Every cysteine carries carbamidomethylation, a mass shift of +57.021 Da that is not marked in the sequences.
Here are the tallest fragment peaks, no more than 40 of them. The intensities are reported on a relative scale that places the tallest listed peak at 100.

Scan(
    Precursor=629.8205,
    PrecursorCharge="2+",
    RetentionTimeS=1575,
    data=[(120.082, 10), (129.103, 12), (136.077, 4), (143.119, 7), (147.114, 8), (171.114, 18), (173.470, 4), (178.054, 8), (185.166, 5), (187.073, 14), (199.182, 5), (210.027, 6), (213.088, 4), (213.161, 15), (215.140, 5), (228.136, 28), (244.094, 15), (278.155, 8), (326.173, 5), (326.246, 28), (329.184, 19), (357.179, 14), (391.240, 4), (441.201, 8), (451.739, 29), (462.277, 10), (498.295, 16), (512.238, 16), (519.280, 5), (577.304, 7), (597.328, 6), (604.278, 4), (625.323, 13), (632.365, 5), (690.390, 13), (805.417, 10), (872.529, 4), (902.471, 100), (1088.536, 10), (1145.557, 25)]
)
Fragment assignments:
y1-H2O+ 129.103
a2+ 143.119
y1+ 147.114
b2+ 171.114
internal-GE 187.073
internal-PD 213.088
b3+ 228.136
internal-GGE 244.094
y2+ 278.155
internal-PDL 326.173
a4+ 329.184
b4+ 357.179
y3+ 391.240
internal-PDLD 441.201
y8++ 451.739
y4+ 462.277
internal-PDLDA 512.238
y5+ 577.304
internal-PDLDAI 625.323
y6+ 690.390
y7+ 805.417
y8+ 902.471
y10+ 1088.536
y11+ 1145.557
Suggested sequence: LGGEPDLDAIMK
Estimated confidence: 0.99
Other candidates: -
Modified residues: none
Error: -0.8 ppm
Matched intensity: 75%
Bond coverage: 11 of 11
Protein match: Hypothetical (Diheme) protein (KsCSTR_07890, Q1PZE6)
Protein positions: 141-152
Organism: Kuenenia stuttgartiensis

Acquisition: The sample was sourced from Candidatus Kuenenia stuttgartensis. Conditions of this sample: run type: fraction series; strain: CSTR1; material: cell extract; extract: size exclusion fraction F3 (0.5 mL); fraction: F3. Cleavage enzyme: trypsin. The spectra come from Orbitrap Fusion, and fragmentation was by HCD.